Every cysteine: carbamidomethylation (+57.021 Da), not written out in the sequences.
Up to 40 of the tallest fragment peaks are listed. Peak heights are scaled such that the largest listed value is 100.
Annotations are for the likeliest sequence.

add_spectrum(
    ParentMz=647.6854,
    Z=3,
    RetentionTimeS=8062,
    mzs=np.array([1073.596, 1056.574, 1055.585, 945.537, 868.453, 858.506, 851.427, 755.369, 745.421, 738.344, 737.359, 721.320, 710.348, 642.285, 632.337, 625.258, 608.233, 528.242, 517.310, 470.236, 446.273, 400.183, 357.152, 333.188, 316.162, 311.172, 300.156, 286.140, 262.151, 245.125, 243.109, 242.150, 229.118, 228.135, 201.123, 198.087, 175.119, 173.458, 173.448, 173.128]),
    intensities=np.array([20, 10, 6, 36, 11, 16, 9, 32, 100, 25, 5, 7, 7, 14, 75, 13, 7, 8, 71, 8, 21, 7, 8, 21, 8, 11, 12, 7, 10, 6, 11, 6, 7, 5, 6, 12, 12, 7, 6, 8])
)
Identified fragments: 175.119: y1, 262.151: y2, 333.188: y3, 446.273: y4, 517.310: y5, 632.337: y6, 745.421: y7, 858.506: y8, 945.537: y9, 1073.596: y10, 286.140: b3, 400.183: b4, 528.242: b5, 642.285: b6, 755.369: b7, 868.453: b8, 245.125: y2-NH3, 316.162: y3-NH3, 1055.585: y10-H2O, 1056.574: y10-NH3, 625.258: b6-NH3, 737.359: b7-H2O, 738.344: b7-NH3, 851.427: b8-NH3, 173.128: internal-SI-CO, 201.123: internal-SI, 228.135: internal-LN, 229.118: internal-LD, 242.150: internal-IQ, 243.109: internal-NQ, 300.156: internal-LDA, 357.152: internal-NQN, 470.236: internal-LNQN
Peptide candidates:
  DGLNQNIIQSILDAIASR (99%)
Elemental formula: C82H141N25O29 | Monoisotopic mass: 1940.0327 Da | Share of listed intensity explained: 92% | Cleavages seen: 15 of 17 | From protein: RNA-binding protein, YhbY family (HMPREF0397_1142, D5RD57) | Protein positions: 25-42 | Species: Fusobacterium nucleatum | Neutral mass: 1940.034 Da | Order taken from the database: D1-L3

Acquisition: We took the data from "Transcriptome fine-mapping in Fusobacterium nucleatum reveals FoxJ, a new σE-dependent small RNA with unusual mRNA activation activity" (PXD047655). The sample derives from Fusobacterium nucleatum subsp. nucleatum ATCC 23726. The sample: strain: ATCC 23726; material: cells; genome: NZ_CP028109.1. Cleaved with trypsin. Instrument: Orbitrap Fusion; fragmentation: HCD.